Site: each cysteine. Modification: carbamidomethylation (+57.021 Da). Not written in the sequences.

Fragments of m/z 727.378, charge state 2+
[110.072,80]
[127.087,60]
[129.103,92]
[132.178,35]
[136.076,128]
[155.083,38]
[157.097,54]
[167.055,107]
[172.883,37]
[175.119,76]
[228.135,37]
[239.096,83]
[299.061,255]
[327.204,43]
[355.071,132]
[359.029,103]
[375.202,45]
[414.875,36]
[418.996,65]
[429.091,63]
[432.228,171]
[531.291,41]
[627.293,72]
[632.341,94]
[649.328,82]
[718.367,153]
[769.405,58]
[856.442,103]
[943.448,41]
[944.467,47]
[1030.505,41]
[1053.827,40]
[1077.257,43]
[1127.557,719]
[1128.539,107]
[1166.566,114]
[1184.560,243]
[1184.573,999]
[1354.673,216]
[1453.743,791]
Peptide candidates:
#1 VGIGPSSSHTVGPMK (confident)
Chemical formula: C62H104N18O20S; Calculated monoisotopic mass: 1452.7395 Da; Matched intensity: 71%; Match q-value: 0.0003; Precursor neutral mass: 1452.741 Da
Fragment ions: H immonium = 110.072 | internal GP-CO = 127.087 | a2 = 129.103 | internal GP = 155.083 | b2 = 157.097 | internal GIG = 228.135 | b4 = 327.204 | y3 = 375.202 | y4 = 432.228 | y5 = 531.291 | y6 = 632.341 | y13^2+ = 649.328 | p-H2O^2+ = 718.367 | y7 = 769.405 | y8 = 856.442 | y9 = 943.448 | y10 = 1030.505 | y11 = 1127.557 | y12-H2O = 1166.566 | y12 = 1184.573 | y14 = 1354.673 | p = 1453.743

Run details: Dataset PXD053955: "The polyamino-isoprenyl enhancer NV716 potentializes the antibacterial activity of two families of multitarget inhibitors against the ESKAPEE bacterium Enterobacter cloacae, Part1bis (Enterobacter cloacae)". The sample was prepared from Enterobacter cloacae. Experimental condition: strain: ATCC 23355; material: cell lysate; extract: streptavidin enrichment of click-labelled proteins. Cleaved with trypsin. Acquisition was done on Q Exactive Plus. Multiply charged fragments may be listed at their singly charged m/z, since the data were charge-deconvoluted.